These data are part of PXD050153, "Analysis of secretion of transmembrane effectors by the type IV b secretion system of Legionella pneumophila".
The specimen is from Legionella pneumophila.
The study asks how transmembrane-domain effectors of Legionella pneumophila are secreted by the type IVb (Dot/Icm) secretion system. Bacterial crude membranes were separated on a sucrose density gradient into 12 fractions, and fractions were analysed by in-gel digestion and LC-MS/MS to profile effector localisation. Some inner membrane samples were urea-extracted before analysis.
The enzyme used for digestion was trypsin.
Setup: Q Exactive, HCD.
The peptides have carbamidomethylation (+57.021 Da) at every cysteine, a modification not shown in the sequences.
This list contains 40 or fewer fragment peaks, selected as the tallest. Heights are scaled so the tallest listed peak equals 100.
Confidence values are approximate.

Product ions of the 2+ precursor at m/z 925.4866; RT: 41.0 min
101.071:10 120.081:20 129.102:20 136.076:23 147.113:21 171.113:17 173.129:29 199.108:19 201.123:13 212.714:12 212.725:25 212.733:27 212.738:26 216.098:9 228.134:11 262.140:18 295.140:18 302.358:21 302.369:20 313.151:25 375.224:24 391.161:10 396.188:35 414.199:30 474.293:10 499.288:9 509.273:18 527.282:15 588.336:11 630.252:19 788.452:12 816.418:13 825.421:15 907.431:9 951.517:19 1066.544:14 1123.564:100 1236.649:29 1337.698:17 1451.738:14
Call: SLPTNTIGDYSLNVLDK [confident, 99%]
Modified residues: none
Chemical formula: C81H132N20O29
Calculated mass: 1848.9469 Da
Mass error: +6.3 ppm
Bond coverage: 13 of 16
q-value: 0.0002
Neutral mass: 1848.959 Da
Stretches of unproven order: S1-L2, P3-T4, S11-L12
What each peak is:
101.071 10 ?
120.081 20 ?
129.102 20 y1-H2O
136.076 23 imm(Y)
147.113 21 y1
171.113 17 internal IG
173.129 29 a2
199.108 19 internal PT
201.123 13 b2
212.714 12 ?
212.725 25 ?
212.733 27 ?
212.738 26 ?
216.098 9 internal TN
228.134 11 internal LN
262.140 18 y2
295.140 18 internal PTN-H2O
302.358 21 ?
302.369 20 ?
313.151 25 internal PTN
375.224 24 y3
391.161 10 ?
396.188 35 ?
414.199 30 internal PTNT
474.293 10 y4
499.288 9 ?
509.273 18 ?
527.282 15 internal PTNTI
588.336 11 y5
630.252 19 ?
788.452 12 y7
816.418 13 y15-H2O^2+
825.421 15 y15^2+
907.431 9 ?
951.517 19 y8
1066.544 14 y9
1123.564 100 y10
1236.649 29 y11
1337.698 17 y12
1451.738 14 y13